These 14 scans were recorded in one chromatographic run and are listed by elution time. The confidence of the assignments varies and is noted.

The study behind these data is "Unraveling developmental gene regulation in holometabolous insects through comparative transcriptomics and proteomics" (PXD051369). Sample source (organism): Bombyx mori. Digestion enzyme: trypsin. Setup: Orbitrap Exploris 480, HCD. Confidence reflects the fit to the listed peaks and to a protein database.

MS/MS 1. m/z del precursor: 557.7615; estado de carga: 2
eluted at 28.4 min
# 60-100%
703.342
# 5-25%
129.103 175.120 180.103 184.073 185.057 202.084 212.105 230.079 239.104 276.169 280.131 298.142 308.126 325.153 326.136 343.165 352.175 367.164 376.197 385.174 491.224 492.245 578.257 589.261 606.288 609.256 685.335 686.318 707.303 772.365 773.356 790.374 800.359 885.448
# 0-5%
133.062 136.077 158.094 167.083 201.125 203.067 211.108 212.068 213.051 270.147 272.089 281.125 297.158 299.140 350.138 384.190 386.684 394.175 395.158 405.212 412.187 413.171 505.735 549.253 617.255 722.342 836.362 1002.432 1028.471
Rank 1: NDLS(-18.01)PNSETR (favoured, 70%) / other (outside chance, 30%)
Observed mass: 1113.508 Da
Marked peaks:
y1-NH3+	158.094
int S(-18.01)P	167.083
y1+	175.120
a2+	202.084
b2-H2O+	212.068
int PN	212.105
b2-NH3+	213.051
b2+	230.079
y2+	276.169
int DLS(-18.01)-H2O	280.131
int S(-18.01)PN	281.125
int DLS(-18.01)	298.142
b3-H2O+	325.153
b3-NH3+	326.136
b3+	343.165
y6++	352.175
a4+	384.190
y7++	386.684
b4-H2O+	394.175
b4-NH3+	395.158
y3+	405.212
b4+	412.187
b5-H2O+	491.224
y4+	492.245
precursor-NH3++	549.253
y5-NH3+	589.261
y5+	606.288
y6-H2O+	685.335
y6-NH3+	686.318
y6+	703.342
y7+	772.365
y8+	885.448

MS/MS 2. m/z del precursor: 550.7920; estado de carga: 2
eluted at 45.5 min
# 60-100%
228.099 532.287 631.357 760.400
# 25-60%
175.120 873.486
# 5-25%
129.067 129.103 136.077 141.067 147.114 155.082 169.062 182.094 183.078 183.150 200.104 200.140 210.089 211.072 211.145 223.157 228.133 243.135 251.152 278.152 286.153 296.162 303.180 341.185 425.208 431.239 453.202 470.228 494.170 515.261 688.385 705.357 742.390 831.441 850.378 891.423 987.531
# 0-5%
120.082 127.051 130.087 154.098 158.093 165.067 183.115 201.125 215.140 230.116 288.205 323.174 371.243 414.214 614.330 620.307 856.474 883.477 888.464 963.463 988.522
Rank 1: (+42.01)-ANLEVTQQR (favoured, 75%) / other (outside chance, 25%)
Observed mass: 1099.569 Da
Marked peaks:
y1-NH3+	158.093
y1+	175.120
int VT-H2O	183.115
a2+	200.104
int VT	201.125
b2-H2O+	210.089
b2-NH3+	211.072
int LE-CO	215.140
b2+	228.099
int TQ	230.116
int LE	243.135
y2-NH3+	286.153
y2+	303.180
b3-H2O+	323.174
b3+	341.185
y3-NH3+	414.214
y3+	431.239
b4-NH3+	453.202
b4+	470.228
y4-NH3+	515.261
y4+	532.287
y5-NH3+	614.330
y5+	631.357
y6-H2O+	742.390
y6+	760.400
y7+	873.486
y8+	987.531

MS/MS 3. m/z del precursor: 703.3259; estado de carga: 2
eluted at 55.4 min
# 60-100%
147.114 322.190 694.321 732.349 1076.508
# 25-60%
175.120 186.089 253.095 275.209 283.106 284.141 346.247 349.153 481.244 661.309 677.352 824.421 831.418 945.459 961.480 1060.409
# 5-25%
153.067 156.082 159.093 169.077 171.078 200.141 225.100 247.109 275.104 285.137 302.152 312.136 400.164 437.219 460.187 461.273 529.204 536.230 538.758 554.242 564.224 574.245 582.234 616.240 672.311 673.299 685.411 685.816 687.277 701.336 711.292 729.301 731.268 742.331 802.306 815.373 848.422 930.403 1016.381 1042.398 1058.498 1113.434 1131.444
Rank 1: (+42.01)-TWDHFTDDAKK (probable, 85%) / other (outside chance, 15%)
Calculated monoisotopic mass: 1404.6310 Da; Precursor error: +4.4 ppm; Observed mass: 1404.637 Da
Marked peaks:
y1+	147.114
immonium W	159.093
int AK	200.141
int DH-CO	225.100
int DH	253.095
y2+	275.209
int HF	285.137
a2+	302.152
b2-H2O+	312.136
y3+	346.247
int DHF	400.164
y4+	461.273
y8++	481.244
y9++	538.758
a4+	554.242
b4-H2O+	564.224
b4+	582.234
y6+	677.352
precursor-H2O++	694.321
b5-H2O+	711.292
b5+	729.301
y7+	824.421
y8+	961.480
b8-H2O+	1042.398
y9-H2O+	1058.498
b8+	1060.409
y9+	1076.508
b9-H2O+	1113.434
b9+	1131.444

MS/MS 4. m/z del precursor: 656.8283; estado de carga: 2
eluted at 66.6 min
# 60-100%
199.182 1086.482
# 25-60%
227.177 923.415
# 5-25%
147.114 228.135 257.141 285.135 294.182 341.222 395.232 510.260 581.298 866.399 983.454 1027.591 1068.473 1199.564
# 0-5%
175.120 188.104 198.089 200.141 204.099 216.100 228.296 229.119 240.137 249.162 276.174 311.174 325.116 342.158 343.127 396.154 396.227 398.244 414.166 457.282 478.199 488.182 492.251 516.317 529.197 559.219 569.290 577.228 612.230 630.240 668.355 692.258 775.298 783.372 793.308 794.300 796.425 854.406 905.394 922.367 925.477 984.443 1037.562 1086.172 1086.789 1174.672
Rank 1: IIYGD(-18.01)STADTFK (outside chance, 35%) / IIYGDST(-18.01)ADTFK (outside chance, 30%) / IIYGDS(-18.01)TADTFK (outside chance, 25%)
The doubt is over which residue is modified.
Observed mass: 1311.642 Da
Marked peaks, taking the likeliest candidate:
y1+	147.114
a2+	199.182
b2+	227.177
y2-H2O+	276.174
y2+	294.182
int GD(-18.01)ST	343.127
y3+	395.232
y4-H2O+	492.251
y4+	510.260
y5+	581.298
y8+	866.399
y9+	923.415
y10-H2O+	1068.473
y10+	1086.482
y11+	1199.564

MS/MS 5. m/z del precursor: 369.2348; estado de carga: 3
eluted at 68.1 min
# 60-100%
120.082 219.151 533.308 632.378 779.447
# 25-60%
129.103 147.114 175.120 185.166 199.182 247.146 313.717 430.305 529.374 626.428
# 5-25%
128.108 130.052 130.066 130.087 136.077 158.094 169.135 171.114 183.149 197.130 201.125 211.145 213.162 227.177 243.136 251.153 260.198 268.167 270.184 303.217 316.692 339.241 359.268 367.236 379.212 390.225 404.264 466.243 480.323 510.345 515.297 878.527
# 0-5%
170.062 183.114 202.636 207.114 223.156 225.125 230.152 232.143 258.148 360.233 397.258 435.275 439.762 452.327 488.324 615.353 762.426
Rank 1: ILVFVETKR picked at isotope +1 (secure, 99%)
Calculated monoisotopic mass: 1103.6703 Da; Observed mass: 1104.683 Da (M+1 peak)
Marked peaks:
immonium F	120.082
y1-NH3+	158.094
y1+	175.120
int LV-CO	185.166
a2+	199.182
y3++	202.636
int LV	213.162
int VF-CO	219.151
b2+	227.177
int TK	230.152
int VF	247.146
y2+	303.217
y5++	316.692
int LVF	360.233
y6++	390.225
y3+	404.264
y7++	439.762
y4-H2O+	515.297
y4+	533.308
y5-NH3+	615.353
y5+	632.378
y6-NH3+	762.426
y6+	779.447

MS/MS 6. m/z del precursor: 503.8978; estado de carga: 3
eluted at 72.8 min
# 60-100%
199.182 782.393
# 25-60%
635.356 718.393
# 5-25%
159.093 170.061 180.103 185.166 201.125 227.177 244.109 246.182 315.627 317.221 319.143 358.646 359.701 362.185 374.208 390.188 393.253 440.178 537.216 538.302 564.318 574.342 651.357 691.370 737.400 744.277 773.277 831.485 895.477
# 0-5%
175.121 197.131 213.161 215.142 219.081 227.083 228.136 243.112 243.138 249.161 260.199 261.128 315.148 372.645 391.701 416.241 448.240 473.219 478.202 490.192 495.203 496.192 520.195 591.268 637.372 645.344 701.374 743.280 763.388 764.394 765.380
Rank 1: VIGSPEHYAWGIK with an iron(III) ion in place of three protons (+52.911 Da) (unlocalised) (outside chance, 30%) / other (favoured, 70%)
Observed mass: 1508.672 Da
Marked peaks:
immonium W	159.093
a2+	185.166
b2+	213.161
y2+	260.199
y3+	317.221
y8-NH3++	520.195
y5+	574.342
y6+	737.400
b7+	773.277

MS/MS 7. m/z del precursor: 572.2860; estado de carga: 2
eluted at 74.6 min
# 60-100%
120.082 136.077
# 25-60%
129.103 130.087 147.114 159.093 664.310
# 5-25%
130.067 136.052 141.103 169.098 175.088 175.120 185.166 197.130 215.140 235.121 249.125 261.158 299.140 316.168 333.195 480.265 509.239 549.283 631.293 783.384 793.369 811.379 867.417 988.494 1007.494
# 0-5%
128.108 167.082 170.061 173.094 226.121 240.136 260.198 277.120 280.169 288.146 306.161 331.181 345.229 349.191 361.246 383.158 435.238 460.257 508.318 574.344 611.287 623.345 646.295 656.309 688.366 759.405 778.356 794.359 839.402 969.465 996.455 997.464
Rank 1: unassigned
Observed mass: 1142.557 Da

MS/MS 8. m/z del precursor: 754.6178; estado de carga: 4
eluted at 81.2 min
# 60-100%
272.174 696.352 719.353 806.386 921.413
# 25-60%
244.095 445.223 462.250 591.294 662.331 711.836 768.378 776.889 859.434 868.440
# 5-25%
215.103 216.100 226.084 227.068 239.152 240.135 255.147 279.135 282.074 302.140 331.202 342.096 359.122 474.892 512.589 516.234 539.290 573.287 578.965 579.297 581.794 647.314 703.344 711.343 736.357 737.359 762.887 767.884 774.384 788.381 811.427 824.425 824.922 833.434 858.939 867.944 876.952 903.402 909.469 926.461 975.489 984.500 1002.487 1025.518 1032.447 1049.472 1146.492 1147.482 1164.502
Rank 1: QKAEVYSHVHMELISVDQDSGAEW(+3.99)PR (uncertain, 40%) / other (uncertain, 60%)
Observed mass: 3014.442 Da
Marked peaks:
int VD	215.103
int SGA	216.100
b2-H2O+	239.152
b2-NH3+	240.135
int DQ	244.095
y2-NH3+	255.147
y2+	272.174
int DQD	359.122
y3-NH3+	445.223
y3+	462.250
y9-H2O++	516.234
b5-NH3+	539.290
y4-H2O+	573.287
b10-NH3++	581.794
y4+	591.294
b11-NH3++	647.314
y5+	662.331
b12-H2O++	711.343
b12-NH3++	711.836
y6+	719.353
b19+++	737.359
b13-H2O++	767.884
b13-NH3++	768.378
b13++	776.889
y7-H2O+	788.381
y7+	806.386
b14-H2O++	824.425
b14-NH3++	824.922
b14++	833.434
b15-H2O++	867.944
b15-NH3++	868.440
b15++	876.952
y8-H2O+	903.402
y8+	921.413
b17-NH3++	975.489
b9-NH3+	1025.518
y9-NH3+	1032.447
y9+	1049.472
y10-H2O+	1146.492
y10-NH3+	1147.482
y10+	1164.502

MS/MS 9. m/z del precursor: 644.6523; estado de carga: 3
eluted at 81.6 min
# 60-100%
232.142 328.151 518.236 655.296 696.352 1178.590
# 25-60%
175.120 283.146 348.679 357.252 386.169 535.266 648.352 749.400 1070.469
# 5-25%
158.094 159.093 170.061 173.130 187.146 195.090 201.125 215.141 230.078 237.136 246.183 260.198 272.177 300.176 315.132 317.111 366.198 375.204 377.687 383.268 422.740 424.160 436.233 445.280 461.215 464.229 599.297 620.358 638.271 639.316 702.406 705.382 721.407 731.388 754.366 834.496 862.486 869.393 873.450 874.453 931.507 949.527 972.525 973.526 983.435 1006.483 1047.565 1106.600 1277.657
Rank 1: RDGLALTLSNDVHGNDGR plus a sodium ion in place of a proton (+21.982 Da), site not determined (probable, 90%)
Observed mass: 1930.935 Da
Marked peaks:
y1-NH3+	158.094
int LS-CO	173.130
y1+	175.120
int LT-CO	187.146
int HG	195.090
int LS	201.125
int LT	215.141
int ND	230.078
y2+	232.142
int VH	237.136
int SND	317.111
y6++	328.151
b7-H2O++	366.198
b7++	375.204
y7++	377.687
b8-H2O++	422.740
int HGND	424.160
a4+	436.233
y4+	461.215
b4+	464.229
y5+	518.236
b5+	535.266
a6+	620.358
y6-NH3+	638.271
b6+	648.352
y6+	655.296
a7+	721.407
b7-H2O+	731.388
b7+	749.400
y7+	754.366
b8+	862.486
y8+	869.393
b9-H2O+	931.507
b9+	949.527
y9+	983.435
y10+	1070.469
b11+	1178.590
b12+	1277.657

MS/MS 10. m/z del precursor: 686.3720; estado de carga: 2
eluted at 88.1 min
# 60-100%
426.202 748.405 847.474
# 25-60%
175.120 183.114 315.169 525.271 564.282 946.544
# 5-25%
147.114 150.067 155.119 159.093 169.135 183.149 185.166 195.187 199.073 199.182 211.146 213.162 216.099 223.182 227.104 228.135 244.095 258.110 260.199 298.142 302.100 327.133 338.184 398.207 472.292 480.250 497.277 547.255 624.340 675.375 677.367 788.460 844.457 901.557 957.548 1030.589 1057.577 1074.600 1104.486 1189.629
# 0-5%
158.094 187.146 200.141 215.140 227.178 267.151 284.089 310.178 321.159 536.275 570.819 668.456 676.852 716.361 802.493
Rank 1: (+26.02)-VGDQVVALPEYR (probable, 90%)
Calculated monoisotopic mass: 1370.7194 Da; Precursor error: +7.3 ppm; Observed mass: 1370.729 Da
Marked peaks:
a2+	155.119
y1-NH3+	158.094
y1+	175.120
b2+	183.114
int LP-CO	183.149
int QV-CO	200.141
int LP	211.146
int DQ-CO	216.099
int PE	227.104
int QV	228.135
int DQ	244.095
b3+	298.142
y2-NH3+	321.159
y2+	338.184
a4+	398.207
b4+	426.202
a5+	497.277
b5+	525.271
y4-NH3+	547.255
y4+	564.282
b6+	624.340
y5+	677.367
y6+	748.405
y7+	847.474
y8+	946.544
y9-NH3+	1057.577
y9+	1074.600
y10+	1189.629

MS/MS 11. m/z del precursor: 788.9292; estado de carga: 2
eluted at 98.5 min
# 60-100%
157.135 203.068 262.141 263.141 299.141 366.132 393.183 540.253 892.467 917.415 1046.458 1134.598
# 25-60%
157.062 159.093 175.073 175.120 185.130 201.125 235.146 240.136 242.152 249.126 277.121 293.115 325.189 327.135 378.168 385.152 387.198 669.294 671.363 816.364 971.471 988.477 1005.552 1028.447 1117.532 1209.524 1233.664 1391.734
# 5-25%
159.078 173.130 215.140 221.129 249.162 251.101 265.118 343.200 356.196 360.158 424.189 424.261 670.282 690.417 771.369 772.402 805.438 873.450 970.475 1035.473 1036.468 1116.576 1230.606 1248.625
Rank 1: ALGTVEISDTLDTIK picked at isotope +1 (probable, 90%)
Calculated monoisotopic mass: 1574.8403 Da; Observed mass: 1575.844 Da (M+1 peak)
Marked peaks:
a2+	157.135
b2+	185.130
b3+	242.152
b4-H2O+	325.189
b4+	343.200
b5-H2O+	424.261
y7+	805.438
y8+	892.467
y9+	1005.552
y10-H2O+	1116.576
y10+	1134.598
y11+	1233.664
y13+	1391.734

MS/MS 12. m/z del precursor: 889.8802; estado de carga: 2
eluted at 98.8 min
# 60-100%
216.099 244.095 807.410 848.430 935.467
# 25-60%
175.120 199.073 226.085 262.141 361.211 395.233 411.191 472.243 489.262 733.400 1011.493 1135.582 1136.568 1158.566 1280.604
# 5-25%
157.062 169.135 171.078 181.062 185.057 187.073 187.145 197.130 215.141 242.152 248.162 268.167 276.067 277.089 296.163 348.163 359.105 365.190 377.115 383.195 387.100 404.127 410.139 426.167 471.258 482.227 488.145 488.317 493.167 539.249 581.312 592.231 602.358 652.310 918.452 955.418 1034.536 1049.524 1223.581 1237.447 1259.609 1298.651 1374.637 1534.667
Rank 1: NEC(+57.02)DTFYDMIQVDK picked at isotope +1 (secure, 99%)
Calculated monoisotopic mass: 1776.7335 Da; Observed mass: 1777.746 Da (M+1 peak)
Marked peaks:
a2+	216.099
b2-H2O+	226.085
int IQ	242.152
b2+	244.095
y2+	262.141
int C(+57.02)D	276.067
int C(+57.02)DT-H2O	359.105
y3+	361.211
int C(+57.02)DT	377.115
b3-NH3+	387.100
b3+	404.127
int YDM	410.139
int FYD	426.167
y4-H2O+	471.258
y4-NH3+	472.243
y5+	602.358
y6+	733.400
y7+	848.430
y8+	1011.493
y9+	1158.566
y10+	1259.609
y11+	1374.637
y12+	1534.667

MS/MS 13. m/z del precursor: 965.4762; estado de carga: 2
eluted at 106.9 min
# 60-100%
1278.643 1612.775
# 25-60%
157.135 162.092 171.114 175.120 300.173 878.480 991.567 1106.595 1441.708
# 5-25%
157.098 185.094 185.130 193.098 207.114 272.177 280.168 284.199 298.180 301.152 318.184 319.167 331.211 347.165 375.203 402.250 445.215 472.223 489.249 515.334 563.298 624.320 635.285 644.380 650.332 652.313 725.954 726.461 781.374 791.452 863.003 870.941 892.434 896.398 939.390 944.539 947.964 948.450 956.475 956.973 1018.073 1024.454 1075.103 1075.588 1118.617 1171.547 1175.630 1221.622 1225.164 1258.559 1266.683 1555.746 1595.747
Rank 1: (+42.01)-FKGNYGDDISFELAGVR (probable, 85%) / other (outside chance, 15%)
Calculated monoisotopic mass: 1928.9268 Da; Precursor error: +5.7 ppm; Observed mass: 1928.938 Da
Marked peaks:
int GV	157.098
int LA-CO	157.135
a1+	162.092
y1+	175.120
int LA	185.130
b2-H2O+	300.173
b2+	318.184
y3+	331.211
b3+	375.203
y4+	402.250
b4-NH3+	472.223
b4+	489.249
y5+	515.334
a5+	624.320
b5-NH3+	635.285
y6+	644.380
b5+	652.313
y7+	791.452
y16++	870.941
y8+	878.480
b8+	939.390
precursor-H2O++	956.475
precursor-NH3++	956.973
y9+	991.567
y10+	1106.595
y11+	1221.622
y12+	1278.643
y13+	1441.708
y14+	1555.746
y15-NH3+	1595.747
y15+	1612.775

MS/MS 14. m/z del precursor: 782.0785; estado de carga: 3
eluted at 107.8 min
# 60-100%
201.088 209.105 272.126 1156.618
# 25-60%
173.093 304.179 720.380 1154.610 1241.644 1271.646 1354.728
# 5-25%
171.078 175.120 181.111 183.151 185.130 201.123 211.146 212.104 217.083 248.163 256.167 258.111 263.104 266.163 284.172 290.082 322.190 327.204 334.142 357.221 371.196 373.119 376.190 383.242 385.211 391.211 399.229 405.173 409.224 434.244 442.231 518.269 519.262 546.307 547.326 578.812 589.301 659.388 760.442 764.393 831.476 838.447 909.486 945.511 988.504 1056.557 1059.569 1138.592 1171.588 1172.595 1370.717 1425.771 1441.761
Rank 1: AEALFDAALAVDPNNATLYVHK picked at isotope +1 (secure, 99%)
Calculated monoisotopic mass: 2342.1907 Da; Observed mass: 2343.214 Da (M+1 peak)
Marked peaks:
a2+	173.093
b2+	201.088
int AAL	256.167
int DAA	258.111
y2-H2O+	266.163
b3+	272.126
y2+	284.172
int AALA	327.204
int FDA	334.142
int DAAL	371.196
int LFD	376.190
y3+	383.242
b4+	385.211
int LAVD	399.229
y4+	546.307
y10++	578.812
y5+	659.388
y6+	760.442
y7+	831.476
y9+	1059.569
y10+	1156.618
y11+	1271.646
y12+	1370.717
y13+	1441.761